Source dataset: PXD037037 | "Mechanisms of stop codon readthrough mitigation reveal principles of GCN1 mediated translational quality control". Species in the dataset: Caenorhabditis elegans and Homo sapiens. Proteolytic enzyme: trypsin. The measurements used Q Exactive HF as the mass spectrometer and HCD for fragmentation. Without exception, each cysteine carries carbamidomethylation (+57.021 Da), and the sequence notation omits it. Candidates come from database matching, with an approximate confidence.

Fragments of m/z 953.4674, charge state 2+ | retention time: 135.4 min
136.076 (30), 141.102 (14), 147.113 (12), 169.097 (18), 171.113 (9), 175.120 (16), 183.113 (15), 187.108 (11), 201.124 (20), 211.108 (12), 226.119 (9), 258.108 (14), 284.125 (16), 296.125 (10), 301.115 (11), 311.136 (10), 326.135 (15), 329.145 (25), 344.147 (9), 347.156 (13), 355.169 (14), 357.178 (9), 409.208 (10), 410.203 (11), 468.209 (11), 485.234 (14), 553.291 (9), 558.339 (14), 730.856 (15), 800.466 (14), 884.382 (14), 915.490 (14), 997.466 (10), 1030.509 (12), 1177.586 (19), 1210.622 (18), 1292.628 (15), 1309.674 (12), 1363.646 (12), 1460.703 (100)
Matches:
#1 VSSTAPADFDDLEAQLAR - almost certain
PTMs: none
Chemical formula: C81H128N22O31
Precursor mass error: +4.5 ppm
Explained intensity: 54%
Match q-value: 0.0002
Protein's organism: Caenorhabditis elegans
Observed mass: 1904.920 Da
Order not shown by the fragments: V1-S2, S3-A5, L12-E13, A14-A17
Fragment annotation:
136.076 30 n/a
141.102 14 n/a
147.113 12 n/a
169.097 18 b2-H2O
171.113 9 n/a
175.120 16 y1
183.113 15 n/a
187.108 11 b2
201.124 20 n/a
211.108 12 n/a
226.119 9 n/a
258.108 14 n/a
284.125 16 internal PAD
296.125 10 n/a
301.115 11 n/a
311.136 10 internal EAQ-H2O
326.135 15 n/a
329.145 25 internal EAQ
344.147 9 internal DDL
347.156 13 internal SSTA
355.169 14 n/a
357.178 9 b4-H2O
409.208 10 n/a
410.203 11 n/a
468.209 11 n/a
485.234 14 n/a
553.291 9 n/a
558.339 14 y5
730.856 15 y13^2
800.466 14 y7
884.382 14 n/a
915.490 14 y8
997.466 10 n/a
1030.509 12 y9
1177.586 19 y10
1210.622 18 n/a
1292.628 15 y11
1309.674 12 n/a
1363.646 12 y12
1460.703 100 y13